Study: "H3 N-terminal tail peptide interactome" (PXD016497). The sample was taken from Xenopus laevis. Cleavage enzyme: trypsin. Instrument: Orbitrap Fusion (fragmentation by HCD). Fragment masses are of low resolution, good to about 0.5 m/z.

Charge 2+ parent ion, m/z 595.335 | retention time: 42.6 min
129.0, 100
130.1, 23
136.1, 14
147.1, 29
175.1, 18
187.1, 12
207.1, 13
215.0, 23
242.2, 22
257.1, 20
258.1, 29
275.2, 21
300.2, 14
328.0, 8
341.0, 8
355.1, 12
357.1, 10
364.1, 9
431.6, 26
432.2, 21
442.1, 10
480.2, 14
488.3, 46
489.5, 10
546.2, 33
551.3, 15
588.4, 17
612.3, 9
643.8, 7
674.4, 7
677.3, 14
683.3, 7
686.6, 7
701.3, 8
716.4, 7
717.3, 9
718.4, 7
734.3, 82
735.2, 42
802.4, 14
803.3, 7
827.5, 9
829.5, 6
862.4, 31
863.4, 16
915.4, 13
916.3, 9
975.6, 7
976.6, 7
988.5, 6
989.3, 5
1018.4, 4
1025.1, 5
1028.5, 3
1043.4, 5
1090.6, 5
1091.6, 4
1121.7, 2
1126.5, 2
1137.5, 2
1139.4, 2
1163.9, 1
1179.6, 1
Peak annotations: y1-H2O = 129.0; y1 = 147.1; a2 = 187.1; b2 = 215.0; y2-H2O or b5^2+ = 257.1; y2-NH3 = 258.1; y2 = 275.2; a3 = 300.2; b3 = 328.0; y8^2+ = 431.6; y9^2+ = 488.3; y5 = 546.2; y6 = 677.3; b7-H2O = 683.3; b7 = 701.3; y7-H2O = 716.4; y7-NH3 = 717.3; y7 = 734.3; y7 M+1 = 735.2; b8 = 802.4; b8 M+1 = 803.3; y8 = 862.4; y8 M+1 = 863.4; b9 = 915.4; b9 M+1 = 916.3; y9 = 975.6; b10 = 1043.4; y10 = 1090.6; y10 M+1 = 1091.6
Assignment: VDIKGMGTIQK, 0.99
Modified residues: none
Chemical formula: C51H92N14O16S
Calculated monoisotopic mass: 1188.6536 Da
Matched intensity: 68%
Bonds covered: 10 of 10
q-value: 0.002
Observed mass: 1188.655 Da